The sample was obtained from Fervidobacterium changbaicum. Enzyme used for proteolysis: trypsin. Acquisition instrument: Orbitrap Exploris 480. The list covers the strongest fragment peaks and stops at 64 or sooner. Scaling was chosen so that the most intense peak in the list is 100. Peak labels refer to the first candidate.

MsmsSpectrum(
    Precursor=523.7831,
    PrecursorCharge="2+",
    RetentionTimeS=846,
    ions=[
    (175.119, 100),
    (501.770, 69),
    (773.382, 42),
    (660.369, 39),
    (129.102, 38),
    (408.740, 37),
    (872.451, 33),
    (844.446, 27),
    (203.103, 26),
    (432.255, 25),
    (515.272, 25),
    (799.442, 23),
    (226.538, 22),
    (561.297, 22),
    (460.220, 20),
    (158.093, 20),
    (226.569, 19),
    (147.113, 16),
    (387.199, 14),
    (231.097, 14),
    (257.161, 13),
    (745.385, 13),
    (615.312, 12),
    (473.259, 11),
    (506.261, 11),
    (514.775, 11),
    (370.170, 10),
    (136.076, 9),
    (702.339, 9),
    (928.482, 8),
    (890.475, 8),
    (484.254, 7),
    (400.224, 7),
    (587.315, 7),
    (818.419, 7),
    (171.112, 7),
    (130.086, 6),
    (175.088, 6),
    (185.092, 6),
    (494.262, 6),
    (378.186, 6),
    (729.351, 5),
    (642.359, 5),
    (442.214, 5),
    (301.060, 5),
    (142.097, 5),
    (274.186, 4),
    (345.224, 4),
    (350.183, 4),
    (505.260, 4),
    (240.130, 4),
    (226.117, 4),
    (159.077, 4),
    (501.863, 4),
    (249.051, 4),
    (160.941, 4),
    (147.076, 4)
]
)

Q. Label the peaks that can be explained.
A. y1 +R 175.119 | y2 +V 274.186 | y3 +A 345.224 | y4 +S 432.255 | y5 +E 561.297 | y6 +V 660.369 | y7²⁺ +R 408.740 | y8²⁺ +E 473.259 | b2 +TE 231.097 | b3 +R 387.199 | b5 +VE 615.312 | b6 +S 702.339 | b7 +A 773.382 | b8 +V 872.451 | y1-NH3 158.093 | y2-NH3 257.161 | y6-H2O 642.359 | y7-NH3 799.442 | y7-NH3²⁺ 400.224 | y8-NH3 928.482 | b3-NH3 370.170 | b7-H2O²⁺ 378.186 | a2 203.103 | a5 587.315 | a7 745.385 | a8 844.446 | precursor-H2O²⁺ 514.775 | precursor-NH3²⁺ 515.272 | internal-SA 159.077 | internal-AV 171.112

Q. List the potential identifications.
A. TERVESAVR (almost certain, 99%)

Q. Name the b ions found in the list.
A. b2, b3, b5, b6, b7 and b8.